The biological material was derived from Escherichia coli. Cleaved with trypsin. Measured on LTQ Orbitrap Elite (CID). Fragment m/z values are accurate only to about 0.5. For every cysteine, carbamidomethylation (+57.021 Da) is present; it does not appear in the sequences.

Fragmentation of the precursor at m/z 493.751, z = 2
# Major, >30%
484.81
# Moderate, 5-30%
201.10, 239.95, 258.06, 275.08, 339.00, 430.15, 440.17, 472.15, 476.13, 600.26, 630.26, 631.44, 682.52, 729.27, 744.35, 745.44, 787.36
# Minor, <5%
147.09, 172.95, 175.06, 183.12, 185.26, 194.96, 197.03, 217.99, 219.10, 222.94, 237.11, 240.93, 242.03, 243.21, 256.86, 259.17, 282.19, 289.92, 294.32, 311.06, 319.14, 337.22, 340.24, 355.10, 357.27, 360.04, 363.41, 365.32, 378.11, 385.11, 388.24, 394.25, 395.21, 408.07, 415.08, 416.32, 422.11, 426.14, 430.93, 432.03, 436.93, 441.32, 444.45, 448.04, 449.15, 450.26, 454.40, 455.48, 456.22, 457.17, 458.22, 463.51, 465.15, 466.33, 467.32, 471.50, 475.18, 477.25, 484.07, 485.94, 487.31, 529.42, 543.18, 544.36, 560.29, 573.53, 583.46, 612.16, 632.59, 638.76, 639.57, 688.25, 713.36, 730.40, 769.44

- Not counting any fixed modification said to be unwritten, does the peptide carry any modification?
  No, there is none to report.

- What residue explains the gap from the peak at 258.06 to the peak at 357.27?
  The peaks are 99.21 apart, matching valine (V) with residue mass 99.07.

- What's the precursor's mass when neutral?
  Taking the proton mass 1.00728 off the m/z and then multiplying by 2 gives 985.487 Da.

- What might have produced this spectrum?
  EQVSSTHAK
Posterior probability: 0.99
Close rivals: none

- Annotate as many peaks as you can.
  355.10 is y3; 456.22 is y4; 543.18 is y5; 630.26 is y6; 729.27 is y7; 258.06 is b2; 357.27 is b3; 201.10 is y2-NH3; 239.95 is b2-H2O; 339.00 is b3-H2O; 426.14 is b4-H2O; 484.81 is p-H2O 2+; 457.17 is y4 M+1; 544.36 is y5 M+1; 631.44 is y6 M+1; 730.40 is y7 M+1

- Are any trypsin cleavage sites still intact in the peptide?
  No missed cleavages.

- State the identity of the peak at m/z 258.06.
  m/z 258.06 is labelled b2, which refers to the first 2 residues (EQ), charge 1+.

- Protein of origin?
  DNA-directed RNA polymerase subunit alpha (rpoA, P0A7Z6), residues 17 to 25.

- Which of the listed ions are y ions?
  y3, y4, y5, y6 and y7.